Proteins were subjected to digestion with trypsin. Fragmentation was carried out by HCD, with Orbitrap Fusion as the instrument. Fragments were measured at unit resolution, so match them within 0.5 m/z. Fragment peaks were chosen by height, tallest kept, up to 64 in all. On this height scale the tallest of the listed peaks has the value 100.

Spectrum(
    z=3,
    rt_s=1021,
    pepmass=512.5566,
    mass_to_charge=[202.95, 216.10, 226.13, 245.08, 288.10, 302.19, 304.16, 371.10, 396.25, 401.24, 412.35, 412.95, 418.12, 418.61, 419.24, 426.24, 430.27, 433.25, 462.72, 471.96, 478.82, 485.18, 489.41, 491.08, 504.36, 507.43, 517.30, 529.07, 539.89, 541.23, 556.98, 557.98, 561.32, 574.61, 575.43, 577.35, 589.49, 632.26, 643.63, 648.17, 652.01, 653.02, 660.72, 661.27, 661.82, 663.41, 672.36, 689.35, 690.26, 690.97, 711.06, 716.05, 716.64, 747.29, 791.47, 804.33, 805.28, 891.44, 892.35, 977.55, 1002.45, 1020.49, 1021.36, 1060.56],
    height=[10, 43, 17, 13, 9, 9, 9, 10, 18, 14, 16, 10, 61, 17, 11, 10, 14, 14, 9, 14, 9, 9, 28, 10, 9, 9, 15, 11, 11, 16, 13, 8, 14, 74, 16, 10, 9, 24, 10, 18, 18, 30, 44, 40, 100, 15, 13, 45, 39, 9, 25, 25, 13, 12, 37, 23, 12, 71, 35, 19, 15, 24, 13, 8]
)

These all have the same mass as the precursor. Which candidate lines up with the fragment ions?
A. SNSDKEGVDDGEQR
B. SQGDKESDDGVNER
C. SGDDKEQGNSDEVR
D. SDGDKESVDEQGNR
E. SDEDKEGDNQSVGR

SQGDKESDDGVNER, option B. b and y ions matched: 4 for A, 12 for B, 2 for C, 4 for D and 6 for E.

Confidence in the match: 0.99
Ions assigned: 216.10 -> b2, 304.16 -> y2, 401.24 -> y3-NH3, 418.12 -> y3, 517.30 -> y4, 574.61 -> y10++, 632.26 -> y11++, 660.72 -> y12++, 672.36 -> y6-NH3 or b13-H2O++, 689.35 -> y6, 804.33 -> y7, 805.28 -> y7 isotope, 891.44 -> y8, 892.35 -> y8 isotope, 1002.45 -> y9-H2O or b10-NH3, 1020.49 -> y9, 1021.36 -> y9 isotope